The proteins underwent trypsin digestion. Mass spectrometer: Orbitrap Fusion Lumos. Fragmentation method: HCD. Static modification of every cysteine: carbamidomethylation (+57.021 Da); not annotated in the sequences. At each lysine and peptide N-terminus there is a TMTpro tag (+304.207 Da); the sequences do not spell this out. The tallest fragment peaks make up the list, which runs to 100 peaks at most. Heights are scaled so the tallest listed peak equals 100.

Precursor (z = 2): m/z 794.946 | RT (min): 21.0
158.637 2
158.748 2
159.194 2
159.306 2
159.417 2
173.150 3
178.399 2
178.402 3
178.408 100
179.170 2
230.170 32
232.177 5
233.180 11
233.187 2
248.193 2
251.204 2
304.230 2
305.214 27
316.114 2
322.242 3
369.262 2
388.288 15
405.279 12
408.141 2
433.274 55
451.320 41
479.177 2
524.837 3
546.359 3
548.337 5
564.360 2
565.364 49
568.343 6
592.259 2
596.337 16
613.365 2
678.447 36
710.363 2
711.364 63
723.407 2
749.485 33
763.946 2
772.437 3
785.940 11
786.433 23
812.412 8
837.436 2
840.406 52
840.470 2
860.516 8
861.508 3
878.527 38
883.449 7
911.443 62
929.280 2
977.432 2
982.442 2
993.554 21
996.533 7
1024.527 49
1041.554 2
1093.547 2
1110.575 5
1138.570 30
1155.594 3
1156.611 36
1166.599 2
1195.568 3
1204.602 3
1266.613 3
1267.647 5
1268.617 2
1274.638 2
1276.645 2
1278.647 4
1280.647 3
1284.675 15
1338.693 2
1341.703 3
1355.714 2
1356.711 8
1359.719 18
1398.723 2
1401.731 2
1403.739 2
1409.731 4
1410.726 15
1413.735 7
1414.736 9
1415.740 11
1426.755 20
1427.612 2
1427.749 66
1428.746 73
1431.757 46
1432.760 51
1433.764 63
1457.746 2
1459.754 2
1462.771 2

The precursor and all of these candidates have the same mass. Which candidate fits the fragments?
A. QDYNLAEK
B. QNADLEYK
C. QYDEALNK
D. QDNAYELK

Option: C; peptide: QYDEALNK.

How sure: 99%
Fragment matches:
- cleaved tag, 305.214
- DEA internal, 316.114
- a1, 405.279
- YDE internal, 408.141
- b1, 433.274
- y1, 451.320
- YDEA internal, 479.177
- y2-NH3, 548.337
- y2, 565.364
- a2, 568.343
- b2, 596.337
- y3, 678.447
- b3, 711.364
- y4, 749.485
- prec-H2O++, 785.940
- prec-NH3++, 786.433
- a4, 812.412
- b4, 840.406
- y5-H2O, 860.516
- y5-NH3, 861.508
- y5, 878.527
- a5, 883.449
- b5, 911.443
- y6, 993.554
- a6, 996.533
- b6, 1024.527
- a7, 1110.575
- b7, 1138.570
- y7, 1156.611